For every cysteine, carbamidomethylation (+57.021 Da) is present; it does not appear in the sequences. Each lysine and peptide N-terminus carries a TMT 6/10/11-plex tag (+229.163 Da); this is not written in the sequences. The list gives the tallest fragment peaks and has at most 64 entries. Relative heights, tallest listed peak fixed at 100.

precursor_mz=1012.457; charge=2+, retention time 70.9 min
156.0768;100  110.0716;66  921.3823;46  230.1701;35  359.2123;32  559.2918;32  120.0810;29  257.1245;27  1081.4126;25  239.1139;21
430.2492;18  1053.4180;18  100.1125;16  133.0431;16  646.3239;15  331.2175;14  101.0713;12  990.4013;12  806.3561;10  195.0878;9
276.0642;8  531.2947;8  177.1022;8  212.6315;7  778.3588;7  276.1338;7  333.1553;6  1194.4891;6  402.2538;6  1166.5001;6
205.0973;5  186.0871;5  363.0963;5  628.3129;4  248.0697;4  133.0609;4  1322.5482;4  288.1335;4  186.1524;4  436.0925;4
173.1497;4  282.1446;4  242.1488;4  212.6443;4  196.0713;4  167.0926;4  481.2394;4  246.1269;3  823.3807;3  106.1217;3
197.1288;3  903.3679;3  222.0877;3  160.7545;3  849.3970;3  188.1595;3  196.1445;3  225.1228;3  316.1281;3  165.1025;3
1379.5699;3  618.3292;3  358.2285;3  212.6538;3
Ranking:
1) EAESCDCLQGFQLTH (confidence 99%)
Modified residues: only the fixed ones
Elemental formula: C81[13C]4H131N22[15N]O30S2
Cleavages seen: 12 of 14
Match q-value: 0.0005
Termini: one end was not made by the enzyme
Fragment assignments: y1 = 156.08, immonium H = 110.07, b6 = 921.38, whole tag = 230.17, b1 = 359.21, b3 = 559.29, immonium F = 120.08, y2 = 257.12, b7 = 1081.41, y2-H2O = 239.11, b2 = 430.25, a7 = 1053.42, immonium C(cam) = 133.04, b4 = 646.32, a1 = 331.22, immonium Q = 101.07, b5 = 806.36, internal CD = 276.06, a3 = 531.29, internal GF-CO = 177.10, a5 = 778.36, internal FQ = 276.13, internal QGF = 333.16, b8 = 1194.49, a2 = 402.25, a8 = 1166.50, internal GF = 205.10, internal QG = 186.09, internal SCD = 363.10, b4-H2O = 628.31, internal SC = 248.07, b9 = 1322.55, internal CDC = 436.09, internal LQ = 242.15, y4-NH3 = 481.24, b6-H2O = 903.37, b10 = 1379.57, a4 = 618.33

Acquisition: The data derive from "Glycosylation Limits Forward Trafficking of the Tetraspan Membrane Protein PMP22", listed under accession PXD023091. Sample origin: Homo sapiens. Recorded for this sample: strain: HEK293; material: cell lysate; treatment: anti-myc co-immunoprecipitation (PMP22 bait); extract: anti-myc immunoprecipitate; method: TMT 6-plex, MudPIT LC-MS/MS. The proteins underwent trypsin digestion. Frag. method: HCD.